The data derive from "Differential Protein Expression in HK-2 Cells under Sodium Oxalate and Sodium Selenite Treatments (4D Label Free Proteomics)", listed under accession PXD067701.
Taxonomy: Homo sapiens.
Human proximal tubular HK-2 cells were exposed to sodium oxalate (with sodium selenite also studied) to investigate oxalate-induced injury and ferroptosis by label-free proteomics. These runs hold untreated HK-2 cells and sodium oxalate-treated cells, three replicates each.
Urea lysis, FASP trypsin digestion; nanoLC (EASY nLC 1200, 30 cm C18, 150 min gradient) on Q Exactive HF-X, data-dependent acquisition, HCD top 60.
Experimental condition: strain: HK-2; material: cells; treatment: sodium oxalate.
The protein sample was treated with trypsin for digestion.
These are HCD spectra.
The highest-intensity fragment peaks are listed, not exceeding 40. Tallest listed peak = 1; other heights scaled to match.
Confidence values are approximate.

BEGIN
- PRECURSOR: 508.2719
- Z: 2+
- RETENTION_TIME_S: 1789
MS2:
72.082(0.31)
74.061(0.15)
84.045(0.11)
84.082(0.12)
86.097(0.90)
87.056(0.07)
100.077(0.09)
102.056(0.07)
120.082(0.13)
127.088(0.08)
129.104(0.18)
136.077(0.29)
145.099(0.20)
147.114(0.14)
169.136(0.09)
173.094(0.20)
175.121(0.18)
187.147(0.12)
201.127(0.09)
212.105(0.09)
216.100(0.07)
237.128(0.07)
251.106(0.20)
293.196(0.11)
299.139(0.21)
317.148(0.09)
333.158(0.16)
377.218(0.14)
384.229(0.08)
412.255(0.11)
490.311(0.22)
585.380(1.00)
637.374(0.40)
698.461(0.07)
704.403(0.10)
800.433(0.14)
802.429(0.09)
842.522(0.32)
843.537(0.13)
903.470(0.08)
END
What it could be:
1) GGTYFLTTR, near certain, 98%
Modified residues: none
Monoisotopic mass: 1014.5134 Da
Precursor error: +15.5 ppm
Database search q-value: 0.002
Species: Homo sapiens
Observed mass: 1014.529 Da
Stretches of unproven order: G1-T3, F5-L6
Ions assigned: 74.06 T immonium, 86.10 L/I immonium, 87.06 a(2), 120.08 F immonium, 136.08 Y immonium, 175.12 y(1), 216.10 b(3), 377.22 y(3), 637.37 y(5), 800.43 y(6)